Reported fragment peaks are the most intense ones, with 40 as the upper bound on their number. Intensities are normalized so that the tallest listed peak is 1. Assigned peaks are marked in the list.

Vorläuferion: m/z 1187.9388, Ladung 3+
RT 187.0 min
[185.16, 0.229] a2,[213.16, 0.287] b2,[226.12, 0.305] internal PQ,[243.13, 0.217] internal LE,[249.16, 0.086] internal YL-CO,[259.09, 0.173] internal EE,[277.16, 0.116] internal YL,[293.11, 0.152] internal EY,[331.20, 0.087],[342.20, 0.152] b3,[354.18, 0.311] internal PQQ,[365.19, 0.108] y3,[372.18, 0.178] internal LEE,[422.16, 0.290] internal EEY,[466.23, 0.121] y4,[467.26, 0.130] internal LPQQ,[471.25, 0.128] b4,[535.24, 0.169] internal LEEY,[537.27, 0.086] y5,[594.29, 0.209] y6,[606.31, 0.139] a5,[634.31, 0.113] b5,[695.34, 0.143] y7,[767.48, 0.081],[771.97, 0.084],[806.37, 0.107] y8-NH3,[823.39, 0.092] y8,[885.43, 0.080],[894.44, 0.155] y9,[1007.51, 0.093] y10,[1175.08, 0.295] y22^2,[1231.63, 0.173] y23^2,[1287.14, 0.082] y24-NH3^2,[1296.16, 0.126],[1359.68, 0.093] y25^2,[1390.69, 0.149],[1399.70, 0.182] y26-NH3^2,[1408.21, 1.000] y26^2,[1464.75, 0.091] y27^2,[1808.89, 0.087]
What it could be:
1) VLEEYLPQQLSDEEVEAAIREIIAQTGATSMK (99%)
Modified residues: none
Calculated mass: 3560.7920 Da
Precursor error: +0.7 ppm
Matched intensity: 90%
Bonds covered: 16 of 31
Protein match: GatB/Yqey family protein (CT0607, Q8KES5)
Stretches of unproven order: V1-L2, S11-I22, S30-K32

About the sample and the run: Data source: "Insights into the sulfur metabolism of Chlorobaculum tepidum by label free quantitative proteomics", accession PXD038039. The sample was obtained from Chlorobaculum tepidum TLS. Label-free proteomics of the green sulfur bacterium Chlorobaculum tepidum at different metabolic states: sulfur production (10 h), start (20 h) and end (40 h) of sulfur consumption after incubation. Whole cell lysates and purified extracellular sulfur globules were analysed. Protease used: trypsin. Precursors were fragmented using HCD.